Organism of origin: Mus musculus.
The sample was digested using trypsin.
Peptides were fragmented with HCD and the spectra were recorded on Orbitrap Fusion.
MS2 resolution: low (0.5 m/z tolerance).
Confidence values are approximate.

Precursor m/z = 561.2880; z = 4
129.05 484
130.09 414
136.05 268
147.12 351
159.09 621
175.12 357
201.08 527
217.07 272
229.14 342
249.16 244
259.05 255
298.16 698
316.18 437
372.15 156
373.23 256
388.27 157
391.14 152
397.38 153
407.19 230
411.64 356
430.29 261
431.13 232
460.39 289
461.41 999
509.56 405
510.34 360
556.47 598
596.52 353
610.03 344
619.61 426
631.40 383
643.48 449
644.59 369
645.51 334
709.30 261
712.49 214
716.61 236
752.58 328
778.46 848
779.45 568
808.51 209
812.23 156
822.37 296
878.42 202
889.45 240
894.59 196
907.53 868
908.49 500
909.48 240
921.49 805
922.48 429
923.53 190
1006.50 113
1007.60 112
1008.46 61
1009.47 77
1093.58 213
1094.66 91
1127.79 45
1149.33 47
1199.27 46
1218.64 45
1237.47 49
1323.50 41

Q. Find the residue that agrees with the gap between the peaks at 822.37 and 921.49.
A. Peak-to-peak difference 99.12; matches valine (V), residue mass 99.07.

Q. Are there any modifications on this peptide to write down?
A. No, there is none to report.

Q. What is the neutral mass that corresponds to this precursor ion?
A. 2241.123 Da = 4 × (m/z − 1.00728).

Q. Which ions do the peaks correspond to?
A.
- 147.12: y(1) +K
- 373.23: y(3) +LL
- 631.40: y(5) +EE
- 316.18: y(5)^2
- 778.46: y(6) +F
- 907.53: y(7) +E
- 1006.50: y(8) +V
- 1093.58: y(9) +S
- 822.37: b(7)
- 411.64: b(7)^2
- 921.49: b(8) +V
- 461.41: b(8)^2
- 509.56: b(9)^2 +P
- 129.05: y(1)-18
- 889.45: y(7)-18
- 249.16: b(2)-17
- 1218.64: b(11)-18
- 908.49: y(7) isotope
- 922.48: b(8) isotope
- 1094.66: y(9) isotope

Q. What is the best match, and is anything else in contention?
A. {"KHPNEICVPMSVEFEELLK": 0.99}